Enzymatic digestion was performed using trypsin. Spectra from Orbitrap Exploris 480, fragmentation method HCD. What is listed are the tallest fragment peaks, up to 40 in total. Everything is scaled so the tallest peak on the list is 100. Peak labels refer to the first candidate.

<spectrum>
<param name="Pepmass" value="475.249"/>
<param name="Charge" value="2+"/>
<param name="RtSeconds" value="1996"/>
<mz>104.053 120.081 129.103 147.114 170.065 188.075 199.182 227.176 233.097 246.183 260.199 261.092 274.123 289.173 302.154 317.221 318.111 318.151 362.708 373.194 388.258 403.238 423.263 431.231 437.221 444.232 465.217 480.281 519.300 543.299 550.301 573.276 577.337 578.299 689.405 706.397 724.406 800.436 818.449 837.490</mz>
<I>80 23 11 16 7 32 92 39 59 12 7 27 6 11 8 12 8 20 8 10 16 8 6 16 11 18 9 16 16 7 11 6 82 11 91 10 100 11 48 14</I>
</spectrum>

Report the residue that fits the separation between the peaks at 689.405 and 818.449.
A gap of 129.044 fits glutamate (E), residue mass 129.043.

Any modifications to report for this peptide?
No reportable modification.

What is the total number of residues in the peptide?
9 residues long.

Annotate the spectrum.
y1 147.114; y2 246.183; y3 317.221; y4 388.258; y5 519.300; y7 689.405; y8 818.449; b2 261.092; b3 318.111; y1-18 129.103; y8-18 800.436; a2 233.097; int(MAA) 274.123; int(GLM) 302.154; int(GLMA) 373.194; immonium M 104.053

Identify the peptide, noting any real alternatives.
MEGLMAAVK (prob. 0.99)

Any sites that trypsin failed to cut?
No.